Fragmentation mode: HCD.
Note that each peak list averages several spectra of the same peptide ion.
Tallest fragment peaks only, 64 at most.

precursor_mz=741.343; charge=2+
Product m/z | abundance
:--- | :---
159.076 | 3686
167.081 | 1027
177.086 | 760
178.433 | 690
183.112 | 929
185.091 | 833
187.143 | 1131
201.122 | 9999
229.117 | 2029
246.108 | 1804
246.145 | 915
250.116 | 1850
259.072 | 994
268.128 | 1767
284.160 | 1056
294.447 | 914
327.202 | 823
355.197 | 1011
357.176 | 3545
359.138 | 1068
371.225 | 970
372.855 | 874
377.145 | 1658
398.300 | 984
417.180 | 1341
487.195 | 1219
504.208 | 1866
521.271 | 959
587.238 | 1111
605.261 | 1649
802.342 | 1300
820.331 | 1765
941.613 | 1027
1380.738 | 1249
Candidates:
1. DIQM(+15.99)TQSPSTLSAS 0.90
Modifications: oxidation on M4
Calculated monoisotopic mass: 1480.6715 Da
Intensity explained: 59%
Annotation:
201.122,a2
159.076,y2-18
357.176,b3
229.117,b2
504.208,b4
246.108,y3-18
377.145,internal QM(+15.99)T
605.261,b5
802.342,b7-18
587.238,b5-18
359.138,internal QM(+15.99)T-18
167.081,internal SP-18
185.091,internal SP
177.086,y2